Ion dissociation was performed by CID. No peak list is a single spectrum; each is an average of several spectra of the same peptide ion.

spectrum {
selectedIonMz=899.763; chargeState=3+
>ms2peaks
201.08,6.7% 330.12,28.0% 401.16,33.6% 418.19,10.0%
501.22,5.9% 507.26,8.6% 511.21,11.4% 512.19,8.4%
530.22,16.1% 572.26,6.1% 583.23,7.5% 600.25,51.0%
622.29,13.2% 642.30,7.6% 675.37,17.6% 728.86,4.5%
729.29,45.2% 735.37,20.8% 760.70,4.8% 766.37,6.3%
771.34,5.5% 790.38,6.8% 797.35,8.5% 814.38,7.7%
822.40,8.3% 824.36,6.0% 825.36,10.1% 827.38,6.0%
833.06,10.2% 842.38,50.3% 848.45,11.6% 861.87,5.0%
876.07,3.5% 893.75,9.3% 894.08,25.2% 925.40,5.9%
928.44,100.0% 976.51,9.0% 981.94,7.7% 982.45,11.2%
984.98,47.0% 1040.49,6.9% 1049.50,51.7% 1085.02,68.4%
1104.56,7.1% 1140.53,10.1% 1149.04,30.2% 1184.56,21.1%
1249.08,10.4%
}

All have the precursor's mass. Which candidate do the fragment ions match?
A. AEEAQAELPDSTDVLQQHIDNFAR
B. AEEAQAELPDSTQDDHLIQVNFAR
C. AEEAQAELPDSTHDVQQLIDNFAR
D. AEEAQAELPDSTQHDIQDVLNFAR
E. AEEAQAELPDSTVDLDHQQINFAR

It is C, AEEAQAELPDSTHDVQQLIDNFAR. Looking at matched b and y ions, we get 18 for A, 16 for B, 23 for C, 15 for D and 15 for E.

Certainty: 0.99
Explained peaks:
| m/z | ion |
|---|---|
| 201.08 | b2 |
| 330.12 | b3 |
| 401.16 | b4 |
| 507.26 | y4 |
| 511.21 | b5-H2O |
| 512.19 | b5-NH3 |
| 572.26 | a6 |
| 583.23 | b6-NH3 |
| 600.25 | b6 |
| 622.29 | y5 |
| 729.29 | b7 |
| 735.37 | y6 |
| 797.35 | b15^2+ |
| 814.38 | a8 |
| 822.40 | y14^2+ |
| 824.36 | b8-H2O |
| 825.36 | b8-NH3 |
| 833.06 | y22^3+ |
| 842.38 | b8 |
| 848.45 | y7 |
| 876.07 | y23^3+ |
| 893.75 | p-H2O^3+ |
| 894.08 | p-NH3^3+ |
| 925.40 | b17^2+ |
| 928.44 | y16^2+ |
| 976.51 | y8 |
| 981.94 | b18^2+ |
| 982.45 | b18^2+ M+1 |
| 984.98 | y17^2+ |
| 1040.49 | y18-H2O^2+ |
| 1049.50 | y18^2+ |
| 1085.02 | y19^2+ |
| 1104.56 | y9 |
| 1140.53 | y20-NH3^2+ |
| 1149.04 | y20^2+ |
| 1184.56 | y21^2+ |
| 1249.08 | y22^2+ |